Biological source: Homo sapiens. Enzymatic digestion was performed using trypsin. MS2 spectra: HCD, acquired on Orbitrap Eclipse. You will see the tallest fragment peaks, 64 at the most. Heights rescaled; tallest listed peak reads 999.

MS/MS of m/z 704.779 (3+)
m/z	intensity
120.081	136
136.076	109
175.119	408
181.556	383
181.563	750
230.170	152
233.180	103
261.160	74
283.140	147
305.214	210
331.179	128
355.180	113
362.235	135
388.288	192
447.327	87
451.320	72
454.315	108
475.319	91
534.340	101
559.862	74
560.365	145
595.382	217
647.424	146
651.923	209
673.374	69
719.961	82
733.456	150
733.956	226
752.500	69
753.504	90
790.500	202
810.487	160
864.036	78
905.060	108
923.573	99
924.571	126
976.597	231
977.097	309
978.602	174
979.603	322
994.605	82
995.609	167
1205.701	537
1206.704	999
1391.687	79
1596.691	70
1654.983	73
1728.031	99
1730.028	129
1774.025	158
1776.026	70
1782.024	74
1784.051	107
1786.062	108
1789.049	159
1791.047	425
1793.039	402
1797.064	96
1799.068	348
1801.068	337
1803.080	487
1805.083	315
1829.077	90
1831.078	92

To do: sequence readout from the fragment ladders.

The precursor has m/z 704.779 and charge 3+, which gives a neutral mass of 2111.315 Da.

Reading the y ions from the C-terminus, with water plus a proton (19.018) as the start:
y1 175.119: +156.101 = R
y? 534.340: +359.221 = an open gap
y? 647.424: +113.084 = L/I
y? 810.487: +163.063 = Y
y? 923.573: +113.086 = L/I
y? 994.605: +71.032 = A
y? 1205.701: +211.096 = a mass that would fit N + P
Remainder from the last y ion to MH+: 906.62 = an open gap

From the N-terminus, the b series, with one proton (1.007) as its origin:
b1 362.235: +361.228 = G with the terminal +304.21
b2 475.319: +113.084 = L/I

b 475.319 plus y 1205.701 differs from the neutral mass plus two protons by 432.31 = K(+304.21)

Reading, N- to C-terminus: (tmtpro)-GLK(tmtpro)[gap 211.096]ALYL[gap 359.221]R (unresolved stretches are given as masses). I and L are not distinguished.

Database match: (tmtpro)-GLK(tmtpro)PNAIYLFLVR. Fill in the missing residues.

- PN: calculated 211.096, observed 211.096
- FLV: calculated 359.221, observed 359.221
Total: 2111.312 Da calculated, 2111.315 Da from the precursor.

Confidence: very high
Peak annotations:
- 1205.70: y10+
- 175.12: y1+
- 733.96: b8++ iso1
- 595.38: b6++
- 305.21: intact tag
- 651.92: b7++
- 810.49: y6+
- 733.46: b8++
- 283.14: internal-PNA
- 647.42: y5+
- 120.08: imm. F
- 362.24: b1+
- 136.08: imm. Y
- 454.32: b3++
- 534.34: y4+
- 923.57: y7+
- 475.32: b2+
- 447.33: a2+
- 994.61: y8+
- 559.86: b5++